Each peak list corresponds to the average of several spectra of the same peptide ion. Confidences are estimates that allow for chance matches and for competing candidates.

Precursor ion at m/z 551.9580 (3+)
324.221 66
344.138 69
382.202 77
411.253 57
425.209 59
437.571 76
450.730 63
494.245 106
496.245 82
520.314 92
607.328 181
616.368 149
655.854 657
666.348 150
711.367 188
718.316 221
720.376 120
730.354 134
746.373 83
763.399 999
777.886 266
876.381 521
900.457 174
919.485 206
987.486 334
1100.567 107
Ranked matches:
* VDEPLISHPGLASYR (very strong)
PTMs: none
Formula: C74H116N20O23
Protein match: Anthocyanidin 3-O-glucosyltransferase (BZ1, P16165)
Position in protein: 179-193
Organism: Zea mays
Order not fixed by the main ion series: G10-L11, S13-R15
Labelled peaks:
- PLI internal, 324.221
- b3, 344.138
- y7²⁺, 382.202
- PLIS internal, 411.253
- y3, 425.209
- y12³⁺, 437.571
- y8²⁺, 450.730
- y9²⁺, 494.245
- y4, 496.245
- y11²⁺, 607.328
- y12²⁺, 655.854
- y6, 666.348
- y13-H2O²⁺, 711.367
- y13²⁺, 720.376
- y7-NH3, 746.373
- y7, 763.399
- y14²⁺, 777.886
- y8, 900.457
- y9, 987.486
- y10, 1100.567

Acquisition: The sample was prepared from Zea mays. How were the ions fragmented? By CID.